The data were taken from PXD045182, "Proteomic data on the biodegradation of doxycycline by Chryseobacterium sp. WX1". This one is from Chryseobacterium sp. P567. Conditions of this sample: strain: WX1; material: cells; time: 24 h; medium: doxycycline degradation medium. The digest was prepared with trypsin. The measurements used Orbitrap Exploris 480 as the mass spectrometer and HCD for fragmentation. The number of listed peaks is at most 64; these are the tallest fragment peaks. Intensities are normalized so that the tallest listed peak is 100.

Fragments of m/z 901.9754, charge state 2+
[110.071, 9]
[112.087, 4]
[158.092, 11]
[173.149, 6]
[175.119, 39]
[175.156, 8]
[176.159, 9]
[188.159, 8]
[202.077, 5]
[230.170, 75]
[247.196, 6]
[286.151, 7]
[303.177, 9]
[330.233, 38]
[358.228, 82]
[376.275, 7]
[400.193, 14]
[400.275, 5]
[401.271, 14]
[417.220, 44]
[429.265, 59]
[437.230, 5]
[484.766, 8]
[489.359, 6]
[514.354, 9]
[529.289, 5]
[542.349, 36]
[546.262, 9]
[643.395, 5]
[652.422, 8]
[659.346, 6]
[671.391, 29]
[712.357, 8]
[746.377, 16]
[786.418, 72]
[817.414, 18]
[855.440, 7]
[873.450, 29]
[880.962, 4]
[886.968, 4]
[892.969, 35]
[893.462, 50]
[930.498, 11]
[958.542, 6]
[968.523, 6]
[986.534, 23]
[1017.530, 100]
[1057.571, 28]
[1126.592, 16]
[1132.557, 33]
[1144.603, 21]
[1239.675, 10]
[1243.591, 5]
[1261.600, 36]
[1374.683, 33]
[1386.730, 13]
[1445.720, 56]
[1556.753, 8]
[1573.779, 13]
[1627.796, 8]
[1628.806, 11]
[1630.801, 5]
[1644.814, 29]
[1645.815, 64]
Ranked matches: {"(+229.16)-QALEDSLASIENGAR": 0.99}
Modified residues: a TMT 6/10/11-plex tag on the N-terminus
Calculated mass: 1801.9373 Da
Matched intensity: 82%
Bond coverage: 13 of 14
Observed mass: 1801.936 Da
Peaks accounted for:
[110.071, 9] unknown
[112.087, 4] immonium R-NH3
[158.092, 11] y(1)-NH3
[173.149, 6] unknown
[175.119, 39] y(1)
[175.156, 8] unknown
[176.159, 9] unknown
[188.159, 8] unknown
[202.077, 5] unknown
[230.170, 75] intact tag
[247.196, 6] unknown
[286.151, 7] y(3)-NH3
[303.177, 9] y(3)
[330.233, 38] a(1)
[358.228, 82] b(1)
[376.275, 7] unknown
[400.193, 14] y(4)-NH3
[400.275, 5] unknown
[401.271, 14] a(2)
[417.220, 44] y(4)
[429.265, 59] b(2)
[437.230, 5] unknown
[484.766, 8] unknown
[489.359, 6] unknown
[514.354, 9] a(3)
[529.289, 5] unknown
[542.349, 36] b(3)
[546.262, 9] y(5)
[643.395, 5] a(4)
[652.422, 8] unknown
[659.346, 6] y(6)
[671.391, 29] b(4)
[712.357, 8] unknown
[746.377, 16] y(7)
[786.418, 72] b(5)
[817.414, 18] y(8)
[855.440, 7] b(6)-H2O
[873.450, 29] b(6)
[880.962, 4] unknown
[886.968, 4] unknown
[892.969, 35] prec-H2O^2
[893.462, 50] prec-NH3^2
[930.498, 11] y(9)
[958.542, 6] a(7)
[968.523, 6] b(7)-H2O
[986.534, 23] b(7)
[1017.530, 100] y(10)
[1057.571, 28] b(8)
[1126.592, 16] b(9)-H2O
[1132.557, 33] y(11)
[1144.603, 21] b(9)
[1239.675, 10] b(10)-H2O
[1243.591, 5] y(12)-H2O
[1261.600, 36] y(12)
[1374.683, 33] y(13)
[1386.730, 13] b(11)
[1445.720, 56] y(14)
[1556.753, 8] unknown
[1573.779, 13] unknown
[1627.796, 8] unknown
[1628.806, 11] unknown
[1630.801, 5] unknown
[1644.814, 29] unknown
[1645.815, 64] unknown